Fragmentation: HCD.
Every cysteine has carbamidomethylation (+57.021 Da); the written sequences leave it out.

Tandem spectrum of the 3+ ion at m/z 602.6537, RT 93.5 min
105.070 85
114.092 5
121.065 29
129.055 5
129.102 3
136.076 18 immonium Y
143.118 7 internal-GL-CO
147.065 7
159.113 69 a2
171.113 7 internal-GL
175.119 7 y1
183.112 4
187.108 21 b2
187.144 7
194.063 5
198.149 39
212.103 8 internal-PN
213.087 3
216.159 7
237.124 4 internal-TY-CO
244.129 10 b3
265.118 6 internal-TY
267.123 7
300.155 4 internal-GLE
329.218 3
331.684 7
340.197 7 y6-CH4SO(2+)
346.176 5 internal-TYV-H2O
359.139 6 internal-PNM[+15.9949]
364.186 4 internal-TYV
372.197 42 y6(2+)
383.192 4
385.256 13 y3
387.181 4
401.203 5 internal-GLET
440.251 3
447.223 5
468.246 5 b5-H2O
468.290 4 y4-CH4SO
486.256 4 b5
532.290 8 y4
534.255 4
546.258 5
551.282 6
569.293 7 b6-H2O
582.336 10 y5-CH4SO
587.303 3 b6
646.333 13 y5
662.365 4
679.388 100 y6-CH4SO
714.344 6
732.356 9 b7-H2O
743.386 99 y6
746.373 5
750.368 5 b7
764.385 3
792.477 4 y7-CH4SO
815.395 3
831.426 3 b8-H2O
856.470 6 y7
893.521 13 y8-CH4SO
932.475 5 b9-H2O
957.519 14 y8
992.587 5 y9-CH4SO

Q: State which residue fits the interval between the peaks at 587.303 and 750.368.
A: The difference is 163.065, which corresponds to tyrosine (Y), residue mass 163.063.

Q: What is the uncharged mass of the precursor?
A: M = (m/z − 1.00728) × 3 = 1804.939 Da.

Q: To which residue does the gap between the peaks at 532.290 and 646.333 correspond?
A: Spacing 114.043 -> asparagine (N), residue mass 114.043.

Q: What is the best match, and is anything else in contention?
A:
1) SVGLETYVTIPNM[+15.9949]PIR (firm)

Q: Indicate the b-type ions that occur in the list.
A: b2, b3, b5, b6 and b7.

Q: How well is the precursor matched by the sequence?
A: theoretical_mz=602.6537; error=0.0 ppm.

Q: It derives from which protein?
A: Adiponectin (ADIPOQ, Q15848), residues 116 to 131.

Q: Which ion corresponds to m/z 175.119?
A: Peak m/z 175.119 -> y1: the last residue (R), charge 1+.